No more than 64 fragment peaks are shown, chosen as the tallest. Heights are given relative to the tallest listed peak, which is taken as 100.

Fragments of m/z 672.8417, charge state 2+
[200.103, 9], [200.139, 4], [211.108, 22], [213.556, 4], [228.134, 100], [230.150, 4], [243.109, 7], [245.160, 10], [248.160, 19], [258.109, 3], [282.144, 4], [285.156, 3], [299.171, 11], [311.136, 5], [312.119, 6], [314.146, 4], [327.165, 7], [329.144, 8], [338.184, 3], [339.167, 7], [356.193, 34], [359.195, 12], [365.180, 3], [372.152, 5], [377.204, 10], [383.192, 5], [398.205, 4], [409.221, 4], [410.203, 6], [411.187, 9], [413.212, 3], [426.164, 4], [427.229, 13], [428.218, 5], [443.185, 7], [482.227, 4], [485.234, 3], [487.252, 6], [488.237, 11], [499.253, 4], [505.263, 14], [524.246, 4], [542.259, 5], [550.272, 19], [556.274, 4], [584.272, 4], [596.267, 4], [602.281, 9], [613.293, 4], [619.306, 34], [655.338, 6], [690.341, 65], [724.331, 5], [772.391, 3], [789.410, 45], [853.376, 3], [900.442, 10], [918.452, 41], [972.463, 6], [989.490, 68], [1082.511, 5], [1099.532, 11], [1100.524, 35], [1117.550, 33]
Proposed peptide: GK[Acetyl]QAEVANQETK
ID confidence: 0.99
Modifications: acetylation on K2 | Calculated monoisotopic mass: 1343.6681 Da | Precursor mass error: +0.5 ppm | Explained intensity: 88% | Cleavages seen: 9 of 11 | Protein's organism: Homo sapiens | Residues whose order the peaks leave open: G1-K2, T11-K12
Ions assigned: 200.103 [internal QA], 200.139 [a2], 211.108 [b2-NH3], 228.134 [b2], 230.150 [y2-H2O], 243.109 [internal NQ], 248.160 [y2], 258.109 [internal QE], 285.156 [internal VAN], 299.171 [internal K[Acetyl]Q], 311.136 [internal QAE-H2O], 314.146 [internal ANQ], 329.144 [internal QAE], 338.184 [b3-H2O], 339.167 [b3-NH3], 356.193 [b3], 359.195 [y3-H2O], 372.152 [internal NQE], 377.204 [y3], 409.221 [b4-H2O], 410.203 [b4-NH3], 413.212 [internal VANQ], 427.229 [b4], 443.185 [internal ANQE], 487.252 [y4-H2O], 488.237 [y4-NH3], 499.253 [internal K[Acetyl]QAE], 505.263 [y4], 550.272 [y10-H2O++], 556.274 [b5], 602.281 [y5-NH3], 619.306 [y5], 655.338 [b6], 690.341 [y6], 772.391 [y7-NH3], 789.410 [y7], 900.442 [y8-H2O], 918.452 [y8], 972.463 [y9-NH3], 989.490 [y9], 1099.532 [y10-H2O], 1100.524 [y10-NH3], 1117.550 [y10]

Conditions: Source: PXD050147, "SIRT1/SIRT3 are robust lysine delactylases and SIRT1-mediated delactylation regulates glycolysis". Origin (species): Homo sapiens. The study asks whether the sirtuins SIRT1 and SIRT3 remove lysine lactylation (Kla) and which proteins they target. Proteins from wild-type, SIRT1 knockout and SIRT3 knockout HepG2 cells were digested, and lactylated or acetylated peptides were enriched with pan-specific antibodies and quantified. Sample details: strain: HepG2; material: cells; health: hepatoblastoma; genotype: wild type; extract: lysine acetylation peptide enrichment (pan anti-Kac). The digesting enzyme was trypsin. Which instrument and fragmentation? Q Exactive HF and HCD.